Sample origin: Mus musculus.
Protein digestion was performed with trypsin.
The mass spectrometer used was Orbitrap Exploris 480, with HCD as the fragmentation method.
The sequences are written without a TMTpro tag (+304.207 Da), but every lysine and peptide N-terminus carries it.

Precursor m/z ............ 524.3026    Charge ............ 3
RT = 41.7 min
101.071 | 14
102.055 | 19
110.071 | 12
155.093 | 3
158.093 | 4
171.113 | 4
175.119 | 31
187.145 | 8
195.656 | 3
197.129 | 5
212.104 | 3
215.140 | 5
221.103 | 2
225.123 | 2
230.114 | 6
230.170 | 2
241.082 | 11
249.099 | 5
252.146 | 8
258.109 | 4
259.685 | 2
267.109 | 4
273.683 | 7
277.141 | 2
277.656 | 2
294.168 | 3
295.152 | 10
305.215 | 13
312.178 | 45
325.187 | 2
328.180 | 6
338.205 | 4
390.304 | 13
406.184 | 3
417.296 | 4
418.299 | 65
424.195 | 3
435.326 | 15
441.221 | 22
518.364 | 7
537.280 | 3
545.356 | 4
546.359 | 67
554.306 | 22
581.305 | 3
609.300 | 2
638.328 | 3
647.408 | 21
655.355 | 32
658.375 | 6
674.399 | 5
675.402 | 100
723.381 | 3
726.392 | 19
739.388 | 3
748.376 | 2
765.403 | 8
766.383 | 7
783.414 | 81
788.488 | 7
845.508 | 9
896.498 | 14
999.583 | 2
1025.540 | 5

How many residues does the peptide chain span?
Residues: 11.

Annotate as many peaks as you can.
mz,ion
175.119,y1 +R
312.178,y2 +H
441.221,y3 +E
554.306,y4 +L
277.656,y4^2
655.355,y5 +T
328.180,y5^2
726.392,y6 +A
783.414,y7 +G
896.498,y8 +L
1025.540,y9 +E
418.299,b1 +L
546.359,b2 +Q
675.402,b3 +E
788.488,b4 +L
845.508,b5 +G
158.093,y1-17
294.168,y2-18
295.152,y2-17
424.195,y3-17
537.280,y4-17
638.328,y5-17
765.403,y7-18
766.383,y7-17
658.375,b3-17
999.583,b7-18
390.304,a1
518.364,a2
647.408,a3
171.113,internal LG
187.145,internal TL-28
197.129,internal TL-18
212.104,internal GAT-18
215.140,internal TL
230.114,internal GAT
249.099,internal EH-18
258.109,internal QE
267.109,internal EH
101.071,Imm-Q
102.055,Imm-E
110.071,Imm-H
305.215,intact tag

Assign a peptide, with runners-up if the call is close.
LQELGATLEHR - 99%

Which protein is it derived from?
Thiamine-triphosphatase (Thtpa, Q8JZL3), residues 22 to 32.